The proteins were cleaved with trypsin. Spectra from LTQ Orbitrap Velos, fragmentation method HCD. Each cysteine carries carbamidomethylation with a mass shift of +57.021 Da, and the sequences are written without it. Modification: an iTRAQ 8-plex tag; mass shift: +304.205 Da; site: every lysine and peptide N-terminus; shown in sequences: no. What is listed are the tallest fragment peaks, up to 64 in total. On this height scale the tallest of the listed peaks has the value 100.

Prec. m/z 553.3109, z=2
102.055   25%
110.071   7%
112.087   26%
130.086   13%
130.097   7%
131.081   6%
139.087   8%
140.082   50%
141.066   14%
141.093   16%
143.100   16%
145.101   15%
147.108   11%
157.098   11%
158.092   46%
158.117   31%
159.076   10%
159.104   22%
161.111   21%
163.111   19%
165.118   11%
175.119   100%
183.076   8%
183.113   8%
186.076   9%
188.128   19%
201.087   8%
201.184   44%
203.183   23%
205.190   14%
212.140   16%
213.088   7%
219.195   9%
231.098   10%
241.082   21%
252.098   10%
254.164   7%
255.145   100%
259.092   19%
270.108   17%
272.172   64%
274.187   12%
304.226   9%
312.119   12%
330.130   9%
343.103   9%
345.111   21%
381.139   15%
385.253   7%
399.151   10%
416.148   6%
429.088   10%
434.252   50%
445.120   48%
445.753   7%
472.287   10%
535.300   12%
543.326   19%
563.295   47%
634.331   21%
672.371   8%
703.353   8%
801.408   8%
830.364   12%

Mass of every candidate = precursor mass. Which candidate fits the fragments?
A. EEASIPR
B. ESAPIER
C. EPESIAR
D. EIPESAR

A, EEASIPR. Series b and y, matched ions: 9 for A, 3 for B, 3 for C and 3 for D.

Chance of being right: 0.99
Matched peaks:
- 102.055: imm. E
- 112.087: imm. R-NH3
- 158.092: y1-NH3
- 175.119: y1
- 254.164: y2-H2O
- 255.145: y2-NH3
- 272.172: y2
- 385.253: y3
- 434.252: b1
- 472.287: y4
- 535.300: a2
- 543.326: y5
- 563.295: b2
- 634.331: b3
- 672.371: y6
- 703.353: b4-H2O